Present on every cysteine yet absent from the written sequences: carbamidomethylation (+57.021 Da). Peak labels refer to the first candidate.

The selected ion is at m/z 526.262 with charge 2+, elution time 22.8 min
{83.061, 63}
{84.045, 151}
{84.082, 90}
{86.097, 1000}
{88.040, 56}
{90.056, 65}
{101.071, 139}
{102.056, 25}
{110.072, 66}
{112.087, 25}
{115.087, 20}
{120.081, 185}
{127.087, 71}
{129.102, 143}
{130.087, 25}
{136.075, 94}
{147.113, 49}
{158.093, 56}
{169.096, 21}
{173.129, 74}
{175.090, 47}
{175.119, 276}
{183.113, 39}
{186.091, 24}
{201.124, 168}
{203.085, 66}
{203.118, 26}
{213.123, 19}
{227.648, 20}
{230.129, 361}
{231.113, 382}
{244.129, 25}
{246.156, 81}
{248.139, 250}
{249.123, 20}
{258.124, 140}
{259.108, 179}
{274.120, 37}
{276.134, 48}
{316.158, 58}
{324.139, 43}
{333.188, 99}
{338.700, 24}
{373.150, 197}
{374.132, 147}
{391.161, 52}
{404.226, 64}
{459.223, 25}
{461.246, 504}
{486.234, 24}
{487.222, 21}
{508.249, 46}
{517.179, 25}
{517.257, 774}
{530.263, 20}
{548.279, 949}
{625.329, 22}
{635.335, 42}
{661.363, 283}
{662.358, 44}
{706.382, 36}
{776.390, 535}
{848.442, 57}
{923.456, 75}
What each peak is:
| m/z | ion |
|---|---|
| 175.119 | y1 +R |
| 246.156 | y2 +A |
| 333.188 | y3 +S |
| 404.226 | y4 +A |
| 461.246 | y5 +G |
| 548.279 | y6 +S |
| 661.363 | y7 +L |
| 776.390 | y8 +D |
| 923.456 | y9 +F |
| 276.134 | b2 +QF |
| 391.161 | b3 +D |
| 158.093 | y1-NH3 |
| 316.158 | y3-NH3 |
| 530.263 | y6-H2O |
| 258.124 | b2-H2O |
| 259.108 | b2-NH3 |
| 373.150 | b3-H2O |
| 374.132 | b3-NH3 |
| 486.234 | b4-H2O |
| 487.222 | b4-NH3 |
| 101.071 | a1 |
| 248.139 | a2 |
| 517.257 | precursor-H2O²⁺ |
| 173.129 | internal LS-CO |
| 183.113 | internal LS-H2O |
| 201.124 | internal LS |
| 84.045 | imm Q-NH3 |
| 86.097 | imm L/I |
| 88.040 | imm D |
| 112.087 | imm R-NH3 |
| 120.081 | imm F |
Candidate sequences:
- QFDLSGASAR: 0.99
PTMs: none; Chemical formula: C44H70N14O16; Monoisotopic mass: 1050.5094 Da; Matched intensity: 76%; Source protein: Lipoprotein (MXAN_3103, Q1D7R7); Taxon: Myxococcus xanthus

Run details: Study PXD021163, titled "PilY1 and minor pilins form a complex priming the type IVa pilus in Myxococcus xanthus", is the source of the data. Material from Myxococcus xanthus DK 1622 was analysed. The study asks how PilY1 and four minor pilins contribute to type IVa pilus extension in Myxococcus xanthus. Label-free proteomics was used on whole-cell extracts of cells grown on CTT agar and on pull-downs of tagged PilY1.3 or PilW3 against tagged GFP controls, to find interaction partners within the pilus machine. Recorded for this sample: strain: DK1622 derivative. Protease used: trypsin. What were the spectra measured on? Q Exactive.